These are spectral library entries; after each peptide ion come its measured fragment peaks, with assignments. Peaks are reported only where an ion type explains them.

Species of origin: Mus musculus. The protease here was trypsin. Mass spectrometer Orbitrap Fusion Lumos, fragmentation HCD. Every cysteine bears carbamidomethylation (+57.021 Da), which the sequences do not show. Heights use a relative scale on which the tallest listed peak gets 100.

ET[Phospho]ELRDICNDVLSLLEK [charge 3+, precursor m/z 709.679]
  (1190.608 56) "y10"
  (1173.585 11) "y10-NH3"
  (1030.578 49) "y9"
  (1013.551 6) "y9-NH3"
  (916.536 34) "y8"
  (801.510 26) "y7"
  (702.442 55) "y6"
  (595.810 17) "y10^2"
  (589.358 43) "y5"
  (587.301 10) "y10-NH3^2"
  (586.805 6) "y10-H2O^2"
  (502.325 13) "y4"
  (489.178 8) "CNDV internal"
  (390.109 26) "CND internal"
  (389.241 21) "y3"
  (389.150 11) "DIC internal"
  (329.147 4) "NDV internal"
  (314.209 3) "LSL internal"
  (276.156 15) "y2"
  (275.082 13) "CN internal"
  (258.146 11) "y2-H2O"
  (229.119 15) "DI internal"
  (201.124 100) "LS internal"
Confidence in the match: almost certain